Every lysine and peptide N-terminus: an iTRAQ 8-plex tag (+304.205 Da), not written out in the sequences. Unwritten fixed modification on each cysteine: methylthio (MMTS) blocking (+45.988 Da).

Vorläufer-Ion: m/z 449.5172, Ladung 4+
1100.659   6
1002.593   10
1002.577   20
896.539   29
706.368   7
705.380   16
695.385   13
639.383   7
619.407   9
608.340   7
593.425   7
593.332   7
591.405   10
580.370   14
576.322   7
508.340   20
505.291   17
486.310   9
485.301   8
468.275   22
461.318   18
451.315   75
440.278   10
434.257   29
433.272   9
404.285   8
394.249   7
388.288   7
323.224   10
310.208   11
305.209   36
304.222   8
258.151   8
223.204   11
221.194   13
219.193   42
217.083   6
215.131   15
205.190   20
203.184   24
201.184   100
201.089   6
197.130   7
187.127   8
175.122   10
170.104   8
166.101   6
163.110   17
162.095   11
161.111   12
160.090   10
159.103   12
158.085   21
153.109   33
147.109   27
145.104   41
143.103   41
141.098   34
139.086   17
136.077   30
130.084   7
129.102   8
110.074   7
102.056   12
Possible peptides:
1. YKAEDEK	very strong, 98%
PTMs: only the fixed ones; Chemical formula: C59[13C]21H131N18[15N]3O24; Precursor mass error: +5.9 ppm; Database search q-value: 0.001; Source protein: Heat shock cognate 71 kDa protein (HSPA8, P11142); Observed mass: 1794.040 Da; Order taken from the database: K2-A3
Peak annotations:
- imm. E, 102.056
- imm. Y, 136.077
- a1, 440.278
- y1, 451.315
- b1, 468.275
- b3^2, 486.310
- y2, 580.370
- b5^2, 608.340
- y3, 695.385
- b4, 1100.659

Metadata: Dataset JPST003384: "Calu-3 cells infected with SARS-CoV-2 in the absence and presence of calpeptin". Sample organism: Homo sapiens. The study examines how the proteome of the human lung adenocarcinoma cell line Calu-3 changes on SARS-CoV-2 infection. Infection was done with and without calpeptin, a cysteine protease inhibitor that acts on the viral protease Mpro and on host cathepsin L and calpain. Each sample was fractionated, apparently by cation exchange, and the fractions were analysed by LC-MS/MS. Conditions of this sample: strain: Calu-3; material: cells. Cleavage enzyme: trypsin. Analysis was carried out on TripleTOF 5600.